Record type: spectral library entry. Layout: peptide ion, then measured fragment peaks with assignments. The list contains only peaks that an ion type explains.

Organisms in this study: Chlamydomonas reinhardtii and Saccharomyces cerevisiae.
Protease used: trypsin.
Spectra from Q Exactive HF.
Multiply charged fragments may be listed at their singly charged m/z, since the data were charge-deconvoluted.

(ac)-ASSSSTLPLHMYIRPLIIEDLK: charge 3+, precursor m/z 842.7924
183.08	3	b2-H2O
201.09	7	b2
260.20	19	y2
270.11	17	b3-H2O
288.12	5	b3
348.20	3	int PLH
357.14	20	b4-H2O
375.15	8	b4
375.22	4	y3
444.17	6	b5-H2O
504.27	4	y4
545.21	6	b6-H2O
617.35	3	y5
642.31	2	int PLHMY
658.31	3	b7-H2O
755.39	2	int PLHMYI
940.58	3	y8
1096.68	2	y9
1134.10	3	b20^2+
1209.75	2	y10
1372.82	8	y11
1503.86	13	y12
1640.92	17	y13
1754.01	5	y14
1833.05	3	y15-H2O
1851.06	100	y15
1964.14	16	y16
2065.19	10	y17
2152.22	17	y18
2239.26	12	y19
2267.18	6	b20
Match confidence: 99%

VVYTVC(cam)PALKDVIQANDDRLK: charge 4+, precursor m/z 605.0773
171.15	100	a2
199.15	26	b2
216.12	20	y5^3+
416.30	8	y3
531.32	20	y4
760.39	16	y6
831.42	14	y7
919.98	8	y16-NH3^2+
959.50	39	y8
1072.58	14	y9
1286.66	18	y11
1695.93	84	y15
1855.96	37	y16
Match confidence: 99%

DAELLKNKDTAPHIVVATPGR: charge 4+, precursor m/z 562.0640
159.08	50	a2
165.10	5	y3^2+
175.12	20	y1
187.07	37	b2
199.18	27	int LL-CO
215.14	36	int EL-CO
227.18	13	int LL
235.12	8	int PH
243.13	23	int EL
312.17	17	y3-NH3
316.11	26	b3
329.19	33	y3
429.20	12	b4
430.25	17	y4
478.58	7	b13^3+
483.27	8	y5-H2O
501.28	71	y5
600.35	100	y6
658.36	5	y13-H2O^2+
667.36	9	y13^2+
699.42	94	y7
717.38	32	b13^2+
788.43	8	y15^2+
812.51	26	y8
1046.61	7	y10
1546.82	10	b14
Match confidence: 99%